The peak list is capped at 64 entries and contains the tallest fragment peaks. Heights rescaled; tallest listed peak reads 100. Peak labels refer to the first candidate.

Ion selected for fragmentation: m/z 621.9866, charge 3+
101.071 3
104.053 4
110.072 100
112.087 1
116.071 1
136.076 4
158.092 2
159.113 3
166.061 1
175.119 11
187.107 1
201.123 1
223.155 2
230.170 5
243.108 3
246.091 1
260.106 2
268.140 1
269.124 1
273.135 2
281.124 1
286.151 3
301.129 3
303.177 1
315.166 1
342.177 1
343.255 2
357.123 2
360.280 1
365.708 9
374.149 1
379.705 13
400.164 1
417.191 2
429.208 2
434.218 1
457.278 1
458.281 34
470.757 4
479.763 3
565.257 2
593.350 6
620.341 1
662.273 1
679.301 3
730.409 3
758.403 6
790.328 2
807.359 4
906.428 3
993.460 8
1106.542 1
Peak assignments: imm. Q 101.071, imm. M 104.053, imm. H 110.072, imm. R-NH3 112.087, imm. Y 136.076, y1-NH3 158.092, internal SV-CO 159.113, y1 175.119, internal SV 187.107, internal IS 201.123, cleaved tag 230.170, internal QN 243.108, internal NM 246.091, internal MQ 260.106, internal YH-CO 273.135, y2-NH3 286.151, internal YH 301.129, y2 303.177, internal SVQ 315.166, internal VQN 342.177, b1 343.255, internal QNM 374.149, b4++ 379.705, y3-NH3 417.191, internal SVQN 429.208, y3 434.218, b2 458.281, b6-H2O++ 470.757, b6++ 479.763, y4 565.257, a3 593.350, y5-NH3 662.273, y5 679.301, a4 730.409, b4 758.403, y6-NH3 790.328, y6 807.359, y7 906.428, y8 993.460, y9 1106.542
Peptide: [+229.1629]-LDYHISVQNMMQR
Certainty: 0.99
PTMs: a TMT 6/10/11-plex tag on the N-terminus; Formula: C77[13C]4H131N22[15N]O23S2; Calculated mass: 1862.9334 Da; Error: +2.4 ppm; Share of listed intensity explained: 91%; Bonds covered: 11 of 12; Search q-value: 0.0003

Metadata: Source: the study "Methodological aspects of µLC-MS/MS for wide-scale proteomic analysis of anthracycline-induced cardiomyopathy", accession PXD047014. Sample source (organism): Oryctolagus cuniculus. Conditions of this sample: strain: New Zealand White; material: left ventricular myocardium; tmt channels: daunorubicin-treated and saline control, 3 animals each. Proteins were proteolysed with trypsin. Which instrument and fragmentation? Q Exactive and HCD.